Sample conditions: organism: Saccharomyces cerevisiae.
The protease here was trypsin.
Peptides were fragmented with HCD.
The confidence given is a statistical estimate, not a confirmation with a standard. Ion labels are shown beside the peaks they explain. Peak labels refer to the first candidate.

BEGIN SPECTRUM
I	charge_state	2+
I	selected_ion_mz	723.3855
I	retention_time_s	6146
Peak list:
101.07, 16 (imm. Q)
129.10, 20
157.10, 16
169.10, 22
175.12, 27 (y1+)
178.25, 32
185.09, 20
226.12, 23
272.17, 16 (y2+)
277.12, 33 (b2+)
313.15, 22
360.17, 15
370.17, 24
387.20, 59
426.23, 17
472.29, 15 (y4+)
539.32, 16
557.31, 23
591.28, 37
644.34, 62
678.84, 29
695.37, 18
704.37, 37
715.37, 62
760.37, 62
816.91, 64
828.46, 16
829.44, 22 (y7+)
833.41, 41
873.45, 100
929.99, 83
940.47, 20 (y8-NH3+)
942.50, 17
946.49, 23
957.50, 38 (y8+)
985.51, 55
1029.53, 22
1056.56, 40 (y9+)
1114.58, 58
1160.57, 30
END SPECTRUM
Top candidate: EFIVQEIDSLPR
Confidence: very high, 99%
Modified residues: none; Chemical formula: C65H104N16O21; Calculated mass: 1444.7562 Da; Error: +0.2 ppm; Explained intensity: 17%; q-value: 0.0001; Residues whose order the peaks leave open: E1-F2, E6-D8, S9-L10